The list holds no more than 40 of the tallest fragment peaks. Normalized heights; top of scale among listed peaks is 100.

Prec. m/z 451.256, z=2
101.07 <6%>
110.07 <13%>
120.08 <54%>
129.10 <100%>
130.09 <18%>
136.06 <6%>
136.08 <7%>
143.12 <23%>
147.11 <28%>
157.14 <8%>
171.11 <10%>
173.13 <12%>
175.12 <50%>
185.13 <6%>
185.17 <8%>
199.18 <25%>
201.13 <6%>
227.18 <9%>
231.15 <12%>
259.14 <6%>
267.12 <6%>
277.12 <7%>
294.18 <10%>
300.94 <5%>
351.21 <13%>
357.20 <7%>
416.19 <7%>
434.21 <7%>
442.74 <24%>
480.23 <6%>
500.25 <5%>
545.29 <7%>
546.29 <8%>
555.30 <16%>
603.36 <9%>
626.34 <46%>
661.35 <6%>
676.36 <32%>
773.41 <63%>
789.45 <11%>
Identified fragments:
y1 +K 147.11
y2 +F 294.18
y3 +G 351.21
y5 +GF 555.30
y6 +A 626.34
y7 +F 773.41
y1-H2O 129.10
y1-NH3 130.09
b2-NH3 259.14
precursor-NH3++ 442.74
imm. F 120.08
Best match: KFAGFGFK
Estimated probability: 0.99
Elemental formula: C46H64N10O9 | Explained intensity: 54% | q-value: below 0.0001 | Precursor neutral mass: 900.497 Da | Order not fixed by the main ion series: G4-F5

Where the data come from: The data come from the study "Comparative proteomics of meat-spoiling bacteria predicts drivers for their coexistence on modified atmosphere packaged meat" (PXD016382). Experimental condition: material: bacterial cells; medium: meat simulation medium; time: exponential growth phase. Peptides were produced with trypsin as the protease. Mass spectrometer Q Exactive HF-X, fragmentation HCD.